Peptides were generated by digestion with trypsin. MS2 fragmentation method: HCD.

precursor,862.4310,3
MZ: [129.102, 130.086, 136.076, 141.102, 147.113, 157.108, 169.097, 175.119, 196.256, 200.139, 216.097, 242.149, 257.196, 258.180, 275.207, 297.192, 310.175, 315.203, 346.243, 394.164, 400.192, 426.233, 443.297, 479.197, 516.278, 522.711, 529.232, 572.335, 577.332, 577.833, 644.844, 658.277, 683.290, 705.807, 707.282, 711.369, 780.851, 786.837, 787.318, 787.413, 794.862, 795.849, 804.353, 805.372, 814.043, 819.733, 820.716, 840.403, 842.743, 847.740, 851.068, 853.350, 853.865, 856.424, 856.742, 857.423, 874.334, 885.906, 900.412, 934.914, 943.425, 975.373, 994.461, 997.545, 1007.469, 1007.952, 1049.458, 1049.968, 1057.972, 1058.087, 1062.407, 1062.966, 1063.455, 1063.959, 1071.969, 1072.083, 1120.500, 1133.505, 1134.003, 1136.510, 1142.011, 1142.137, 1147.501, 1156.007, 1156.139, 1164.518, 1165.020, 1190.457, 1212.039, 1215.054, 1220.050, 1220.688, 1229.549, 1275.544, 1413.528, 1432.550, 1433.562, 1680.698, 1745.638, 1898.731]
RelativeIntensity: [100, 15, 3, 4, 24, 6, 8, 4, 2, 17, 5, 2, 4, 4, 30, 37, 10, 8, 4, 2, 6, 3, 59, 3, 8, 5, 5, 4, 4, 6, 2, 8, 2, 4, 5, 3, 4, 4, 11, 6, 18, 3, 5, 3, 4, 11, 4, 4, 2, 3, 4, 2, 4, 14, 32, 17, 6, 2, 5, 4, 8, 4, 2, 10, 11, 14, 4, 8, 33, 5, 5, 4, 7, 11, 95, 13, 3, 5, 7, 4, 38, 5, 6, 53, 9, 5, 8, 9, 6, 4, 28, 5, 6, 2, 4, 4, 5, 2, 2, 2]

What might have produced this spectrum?
RNEEEESTSQIERPLSQEPAKK
Confidence: high
Also possible: none close

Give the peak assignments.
{"129.102": "y1-H2O", "130.086": "y1-NH3", "147.113": "y1", "257.196": "y2-H2O", "258.180": "y2-NH3", "275.207": "y2", "297.192": "int(PAK)", "346.243": "y3", "394.164": "b6^2", "400.192": "b3", "426.233": "int(PLSQ)", "443.297": "y4", "479.197": "b8-H2O^2", "522.711": "b9-H2O^2", "529.232": "b4", "572.335": "y5", "577.332": "y10^2", "658.277": "b5", "787.318": "b6", "794.862": "b13^2", "856.424": "p-H2O^3", "856.742": "p-NH3^3", "1007.469": "b17^2"}